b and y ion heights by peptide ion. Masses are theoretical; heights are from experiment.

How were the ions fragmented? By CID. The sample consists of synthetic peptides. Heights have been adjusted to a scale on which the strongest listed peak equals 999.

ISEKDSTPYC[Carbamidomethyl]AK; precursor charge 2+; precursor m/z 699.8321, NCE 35
218.15 ... 30 [y2]
330.17 ... 30 [b3]
378.18 ... 90 [y3]
458.26 ... 70 [b4]
511.25 ... 20 [b9 2+]
535.25 ... 370 [y9 2+]
541.24 ... 40 [y4]
573.29 ... 240 [b5]
591.26 ... 260 [b10 2+]
599.77 ... 270 [y10 2+]
626.78 ... 10 [b11 2+]
638.30 ... 869 [y5]
643.29 ... 539 [y11 2+]
660.32 ... 80 [b6]
739.34 ... 220 [y6]
761.37 ... 270 [b7]
826.38 ... 599 [y7]
941.40 ... 999 [y8]
1021.48 ... 60 [b9]
1069.50 ... 200 [y9]
1181.51 ... 60 [b10]
1198.54 ... 80 [y10]
1252.55 ... 90 [b11]
1285.57 ... 20 [y11]

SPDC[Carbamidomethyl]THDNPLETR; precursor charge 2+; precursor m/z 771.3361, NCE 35
276.17 ... 290 [y2]
300.12 ... 70 [b3]
405.21 ... 120 [y3]
460.15 ... 60 [b4]
464.17 ... 10 [b8 2+]
491.24 ... 160 [y8 2+]
512.69 ... 20 [b9 2+]
518.29 ... 40 [y4]
541.76 ... 40 [y9 2+]
561.20 ... 50 [b5]
615.35 ... 689 [y5]
621.78 ... 999 [y10 2+]
633.76 ... 40 [b11 2+]
679.29 ... 859 [y11 2+]
684.28 ... 30 [b12 2+]
698.26 ... 150 [b6]
727.82 ... 200 [y12 2+]
729.39 ... 909 [y6]
813.28 ... 460 [b7]
844.42 ... 579 [y7]
927.33 ... 300 [b8]
981.47 ... 579 [y8]
1024.38 ... 10 [b9]
1082.52 ... 290 [y9]
1137.46 ... 120 [b10]
1242.55 ... 170 [y10]
1266.51 ... 310 [b11]
1357.58 ... 60 [y11]
1367.55 ... 60 [b12]

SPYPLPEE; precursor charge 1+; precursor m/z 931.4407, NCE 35
348.16 ... 40 [b3]
374.16 ... 909 [y3]
445.21 ... 70 [b4]
487.24 ... 80 [y4]
558.29 ... 569 [b5]
584.29 ... 999 [y5]
655.34 ... 20 [b6]
747.36 ... 589 [y6]
784.39 ... 120 [b7]
844.41 ... 30 [y7]

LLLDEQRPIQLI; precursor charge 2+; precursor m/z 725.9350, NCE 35
227.18 ... 30 [b2]
245.19 ... 30 [y2]
340.26 ... 20 [b3]
373.24 ... 40 [y3]
455.29 ... 30 [b4]
498.80 ... 20 [y8 2+]
539.82 ... 20 [b9 2+]
556.31 ... 20 [y9 2+]
583.38 ... 180 [y5]
584.33 ... 70 [b5]
603.85 ... 609 [b10 2+]
612.85 ... 120 [y10 2+]
660.39 ... 999 [b11 2+]
669.39 ... 70 [y11 2+]
712.39 ... 50 [b6]
739.48 ... 80 [y6]
867.54 ... 70 [y7]
868.49 ... 240 [b7]
996.58 ... 50 [y8]
1078.63 ... 140 [b9]
1111.61 ... 60 [y9]
1206.68 ... 120 [b10]
1224.69 ... 50 [y10]

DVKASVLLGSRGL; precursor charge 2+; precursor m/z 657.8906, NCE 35
215.10 ... 23 [b2]
300.67 ... 68 [b6 2+]
343.20 ... 45 [b3]
345.22 ... 45 [y3]
357.21 ... 45 [b7 2+]
358.23 ... 114 [y7 2+]
413.76 ... 114 [b8 2+]
414.23 ... 295 [b4]
432.26 ... 159 [y4]
442.27 ... 23 [b9 2+]
485.78 ... 68 [b10 2+]
489.28 ... 636 [y5]
501.27 ... 91 [b5]
550.84 ... 908 [y11 2+]
563.83 ... 386 [b11 2+]
592.34 ... 659 [b12 2+]
600.34 ... 999 [b6]
602.36 ... 500 [y6]
713.42 ... 136 [b7]
715.45 ... 568 [y7]
814.51 ... 250 [y8]
826.50 ... 250 [b8]
883.52 ... 91 [b9]
901.55 ... 613 [y9]
970.56 ... 91 [b10]
972.58 ... 659 [y10]
1100.68 ... 45 [y11]

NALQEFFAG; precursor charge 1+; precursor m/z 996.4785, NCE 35
299.17 ... 10 [b3]
427.23 ... 20 [b4]
556.27 ... 80 [b5]
570.26 ... 20 [y5]
698.31 ... 80 [y6]
703.34 ... 240 [b6]
811.40 ... 40 [y7]
850.41 ... 649 [b7]
882.44 ... 10 [y8]
921.45 ... 999 [b8]

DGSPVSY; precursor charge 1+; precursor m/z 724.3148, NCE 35
269.11 ... 40 [y2]
357.14 ... 20 [b4]
456.21 ... 430 [b5]
465.23 ... 999 [y4]
543.24 ... 659 [b6]
552.27 ... 70 [y5]
609.29 ... 30 [y6]

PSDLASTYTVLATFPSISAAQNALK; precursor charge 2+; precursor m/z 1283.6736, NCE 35
484.24 ... 40 [b5]
571.27 ... 20 [b6]
573.34 ... 20 [y5]
644.37 ... 30 [y6]
715.41 ... 30 [y7]
802.44 ... 120 [y8]
835.38 ... 30 [b8]
915.53 ... 30 [y9]
936.43 ... 40 [b9]
1002.56 ... 50 [y10]
1035.50 ... 50 [b10]
1077.58 ... 10 [y21 2+]
1099.61 ... 999 [y11]
1148.58 ... 120 [b11]
1191.63 ... 20 [y23 2+]
1219.62 ... 120 [b12]
1246.68 ... 470 [y12]
1320.67 ... 40 [b13]
1347.73 ... 450 [y13]
1418.76 ... 410 [y14]
1467.74 ... 40 [b14]
1531.85 ... 400 [y15]
1564.79 ... 10 [b15]
1630.92 ... 80 [y16]
1731.96 ... 100 [y17]
1764.91 ... 20 [b17]
1895.03 ... 40 [y18]
1996.07 ... 10 [y19]

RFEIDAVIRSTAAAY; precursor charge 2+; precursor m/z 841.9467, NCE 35
416.22 ... 50 [b7 2+]
433.22 ... 67 [b3]
546.30 ... 33 [b4]
550.81 ... 50 [b9 2+]
594.33 ... 17 [b10 2+]
625.84 ... 33 [y12 2+]
644.85 ... 133 [b11 2+]
661.33 ... 999 [b5]
680.37 ... 50 [b12 2+]
715.89 ... 67 [b13 2+]
732.37 ... 33 [b6]
739.37 ... 33 [y7]
751.41 ... 316 [b14 2+]
831.44 ... 50 [b7]
852.46 ... 17 [y8]
944.52 ... 83 [b8]
951.53 ... 17 [y9]
1022.56 ... 766 [y10]
1137.59 ... 50 [y11]
1250.67 ... 83 [y12]
1379.72 ... 17 [y13]
1526.78 ... 33 [y14]

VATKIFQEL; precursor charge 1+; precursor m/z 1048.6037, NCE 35
389.20 ... 20 [y3]
400.26 ... 110 [b4]
513.34 ... 370 [b5]
649.36 ... 40 [y5]
660.41 ... 360 [b6]
777.45 ... 140 [y6]
788.47 ... 519 [b7]
878.50 ... 270 [y7]
917.51 ... 999 [b8]
949.54 ... 20 [y8]

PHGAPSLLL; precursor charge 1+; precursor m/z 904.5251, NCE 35
292.14 ... 20 [b3]
363.18 ... 120 [b4]
460.23 ... 20 [b5]
542.35 ... 380 [y5]
547.26 ... 20 [b6]
613.39 ... 60 [y6]
660.35 ... 350 [b7]
670.41 ... 120 [y7]
773.43 ... 999 [b8]
807.47 ... 130 [y8]

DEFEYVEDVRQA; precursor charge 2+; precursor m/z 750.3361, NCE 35
218.11 ... 50 [y2]
245.08 ... 80 [b2]
374.21 ... 959 [y3]
392.15 ... 130 [b3]
473.28 ... 270 [y4]
490.25 ... 10 [y8 2+]
521.19 ... 280 [b4]
554.77 ... 10 [y9 2+]
588.31 ... 509 [y5]
628.30 ... 230 [y10 2+]
641.78 ... 170 [b10 2+]
684.25 ... 410 [b5]
692.82 ... 50 [y11 2+]
705.81 ... 460 [b11 2+]
717.35 ... 999 [y6]
783.32 ... 559 [b6]
816.42 ... 669 [y7]
912.36 ... 350 [b7]
979.48 ... 599 [y8]
1027.39 ... 200 [b8]
1108.53 ... 260 [y9]
1126.46 ... 919 [b9]
1255.60 ... 60 [y10]
1282.56 ... 769 [b10]

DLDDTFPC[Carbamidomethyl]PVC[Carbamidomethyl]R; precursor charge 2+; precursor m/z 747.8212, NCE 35
335.15 ... 80 [y2]
344.15 ... 20 [b3]
459.17 ... 20 [b4]
531.27 ... 150 [y4]
560.22 ... 140 [b5]
576.25 ... 10 [y9 2+]
633.77 ... 30 [y10 2+]
690.31 ... 50 [y11 2+]
691.30 ... 40 [y5]
707.29 ... 480 [b6]
788.35 ... 999 [y6]
804.34 ... 10 [b7]
935.42 ... 210 [y7]
964.37 ... 90 [b8]
1036.47 ... 40 [y8]
1151.50 ... 30 [y9]
1160.49 ... 90 [b10]
1266.52 ... 10 [y10]
1320.52 ... 20 [b11]

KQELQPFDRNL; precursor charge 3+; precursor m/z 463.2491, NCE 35
314.18 ... 250 [b5 2+]
362.70 ... 30 [b6 2+]
381.20 ... 999 [y6 2+]
386.20 ... 30 [b3]
436.24 ... 60 [b7 2+]
445.23 ... 30 [y7 2+]
499.29 ... 120 [b4]
517.27 ... 170 [y4]
627.35 ... 420 [b5]
628.82 ... 180 [b10 2+]
630.32 ... 40 [y10 2+]
664.34 ... 30 [y5]
761.39 ... 380 [y6]